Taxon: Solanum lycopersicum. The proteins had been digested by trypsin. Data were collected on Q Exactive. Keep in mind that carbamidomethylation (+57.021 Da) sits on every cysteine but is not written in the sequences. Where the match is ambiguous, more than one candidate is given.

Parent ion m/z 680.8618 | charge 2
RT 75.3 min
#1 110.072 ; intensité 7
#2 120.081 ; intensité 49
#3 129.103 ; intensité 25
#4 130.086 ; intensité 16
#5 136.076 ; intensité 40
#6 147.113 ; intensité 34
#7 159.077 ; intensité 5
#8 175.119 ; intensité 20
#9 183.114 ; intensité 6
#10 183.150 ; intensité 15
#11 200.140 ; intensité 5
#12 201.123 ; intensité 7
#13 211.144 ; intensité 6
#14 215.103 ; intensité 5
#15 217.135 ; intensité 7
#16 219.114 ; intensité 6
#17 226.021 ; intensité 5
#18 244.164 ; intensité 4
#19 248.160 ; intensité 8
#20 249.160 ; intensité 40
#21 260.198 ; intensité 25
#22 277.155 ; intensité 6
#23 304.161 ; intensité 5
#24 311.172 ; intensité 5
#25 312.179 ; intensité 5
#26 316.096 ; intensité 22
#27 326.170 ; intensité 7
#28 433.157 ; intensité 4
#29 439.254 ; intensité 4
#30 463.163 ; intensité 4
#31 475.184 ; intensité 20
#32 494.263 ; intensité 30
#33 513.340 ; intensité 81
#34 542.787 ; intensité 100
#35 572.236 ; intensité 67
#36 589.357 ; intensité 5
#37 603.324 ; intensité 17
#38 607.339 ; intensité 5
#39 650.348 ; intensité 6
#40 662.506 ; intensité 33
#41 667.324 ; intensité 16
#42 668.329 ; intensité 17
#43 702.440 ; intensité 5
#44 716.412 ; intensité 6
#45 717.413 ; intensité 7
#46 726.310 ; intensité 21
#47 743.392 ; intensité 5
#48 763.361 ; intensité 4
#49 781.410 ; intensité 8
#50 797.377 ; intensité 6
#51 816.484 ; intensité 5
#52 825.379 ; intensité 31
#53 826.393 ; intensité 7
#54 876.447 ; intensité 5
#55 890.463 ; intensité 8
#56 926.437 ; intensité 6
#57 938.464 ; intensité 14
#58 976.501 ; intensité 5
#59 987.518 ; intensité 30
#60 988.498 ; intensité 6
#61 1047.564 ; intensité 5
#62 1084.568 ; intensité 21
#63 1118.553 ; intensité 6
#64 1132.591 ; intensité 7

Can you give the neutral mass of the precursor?
By the relation M = (m/z − 1.00728) × 2, M is 1359.709 Da.

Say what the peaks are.
Imm-F = 120.08, y1-H2O = 129.10, y1-NH3 = 130.09, Imm-Y = 136.08, y1 = 147.11, internal-IP-CO = 183.15, internal-IP = 211.14, a2 = 249.16, y2 = 260.20, b2 = 277.16, internal-PFDD = 475.18, y9++ = 494.26, y5 = 513.34, y10++ = 542.79, internal-PPFDD = 572.24, y7 = 743.39, y8 = 890.46, y9 = 987.52, y10 = 1084.57

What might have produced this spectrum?
YIPPFDDPGVIK - high

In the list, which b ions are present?
b2.

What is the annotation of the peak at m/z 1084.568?
The peak at m/z 1084.568 belongs to y10, i.e. the last 10 residues (PPFDDPGVIK), charge 1+.

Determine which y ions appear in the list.
y1, y2, y5, y7, y8, y9 and y10.

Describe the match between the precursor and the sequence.
The theoretical value, m/z 680.8610, yields a relative error of +1.2 ppm.